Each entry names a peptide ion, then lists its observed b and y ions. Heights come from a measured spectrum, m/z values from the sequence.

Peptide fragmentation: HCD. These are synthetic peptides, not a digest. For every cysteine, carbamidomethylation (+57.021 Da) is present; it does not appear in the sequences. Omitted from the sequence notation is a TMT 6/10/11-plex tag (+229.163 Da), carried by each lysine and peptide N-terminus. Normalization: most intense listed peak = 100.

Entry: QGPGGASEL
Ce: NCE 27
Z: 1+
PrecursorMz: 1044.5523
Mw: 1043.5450
peakList:
  358.229: 100  # b(1)+
  415.250: 51  # b(2)+
  476.235: 1  # y(5)+
  512.303: 5  # b(3)+
  569.324: 21  # b(4)+
  626.346: 26  # b(5)+
  630.309: 32  # y(7)+
  687.331: 78  # y(8)+
  697.383: 64  # b(6)+
  784.415: 33  # b(7)+
  913.458: 86  # b(8)+

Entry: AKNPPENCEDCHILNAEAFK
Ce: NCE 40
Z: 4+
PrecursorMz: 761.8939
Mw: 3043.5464
peakList:
  301.207: 6  # b(1)+
  329.736: 7  # b(2)++
  376.276: 41  # y(1)+
  386.758: 58  # b(3)++
  435.284: 14  # b(4)++
  523.344: 34  # y(2)+
  548.332: 30  # b(6)++
  594.381: 39  # y(3)+
  605.353: 31  # b(7)++
  637.635: 10  # b(12)+++
  658.465: 9  # b(2)+
  675.329: 3  # b(13)+++
  685.369: 18  # b(8)++
  713.024: 1  # b(14)+++
  723.424: 26  # y(4)+
  749.890: 17  # b(9)++
  751.038: 1  # b(15)+++
  772.508: 37  # b(3)+
  774.717: 1  # b(16)+++
  794.461: 23  # y(5)+
  807.403: 100  # b(10)++
  841.410: 2  # b(18)+++
  869.561: 3  # b(4)+
  887.419: 49  # b(11)++
  908.504: 33  # y(6)+
  955.948: 6  # b(12)++
  1021.588: 34  # y(7)+
  1095.656: 4  # b(6)+
  1134.672: 7  # y(8)+
  1209.699: 3  # b(7)+
  1613.799: 2  # b(10)+

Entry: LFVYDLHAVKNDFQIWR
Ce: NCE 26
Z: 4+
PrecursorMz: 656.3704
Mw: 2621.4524
peakList:
  175.119: 6  # y(1)+
  343.254: 5  # b(1)+
  361.198: 2  # y(2)+
  474.282: 1  # y(3)+
  490.323: 7  # b(2)+
  548.305: 40  # y(11)+++
  559.316: 18  # b(7)++
  586.000: 43  # y(12)+++
  587.015: 6  # b(11)+++
  589.391: 17  # b(3)+
  594.834: 15  # b(8)++
  602.341: 3  # y(4)+
  625.357: 15  # b(12)+++
  644.369: 3  # b(9)++
  668.372: 21  # y(8)++
  674.380: 2  # b(13)+++
  678.697: 2  # y(14)+++
  717.066: 5  # b(14)+++
  717.906: 35  # y(9)++
  749.409: 16  # y(5)+
  752.454: 5  # b(4)+
  753.425: 100  # y(10)++
  754.761: 4  # b(15)+++
  760.742: 1  # y(16)+++
  816.788: 2  # b(16)+++
  821.954: 28  # y(11)++
  864.436: 2  # y(6)+
  867.481: 84  # b(5)+
  878.496: 5  # y(12)++
  936.010: 5  # y(13)++
  978.479: 8  # y(7)+
  980.565: 33  # b(6)+
  1017.542: 3  # y(14)++
  1067.076: 1  # y(15)++